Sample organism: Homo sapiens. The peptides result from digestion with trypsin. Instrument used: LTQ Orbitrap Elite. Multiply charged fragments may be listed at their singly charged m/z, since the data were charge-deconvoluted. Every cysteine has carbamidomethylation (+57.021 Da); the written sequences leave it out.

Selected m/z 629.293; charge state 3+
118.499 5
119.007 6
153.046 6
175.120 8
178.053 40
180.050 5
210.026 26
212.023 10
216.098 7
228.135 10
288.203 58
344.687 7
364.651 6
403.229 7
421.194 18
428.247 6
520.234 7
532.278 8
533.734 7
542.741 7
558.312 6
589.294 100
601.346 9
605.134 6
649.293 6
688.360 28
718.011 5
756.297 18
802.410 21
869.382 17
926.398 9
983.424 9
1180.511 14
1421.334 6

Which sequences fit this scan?
VQCHACIGGTNVGEDIR (firm, 99%)

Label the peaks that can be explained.
175.120 → y1 +R
288.203 → y2 +I
403.229 → y3 +D
532.278 → y4 +E
589.294 → y5 +G
688.360 → y6 +V
344.687 → y6++
802.410 → y7 +N
228.135 → b2 +VQ
756.297 → b6
869.382 → b7 +I
926.398 → b8 +G
983.424 → b9 +G
542.741 → b10++ +T
649.293 → b12++ +NV
533.734 → b10-H2O++
1180.511 → b11-H2O
216.098 → internal TN

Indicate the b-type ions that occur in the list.
b2, b6, b7, b8, b9, b10 and b12.

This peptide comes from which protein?
Eukaryotic initiation factor 4A-III (EIF4A3, P38919), residues 135 to 151.

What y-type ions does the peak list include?
y1, y2, y3, y4, y5, y6 and y7.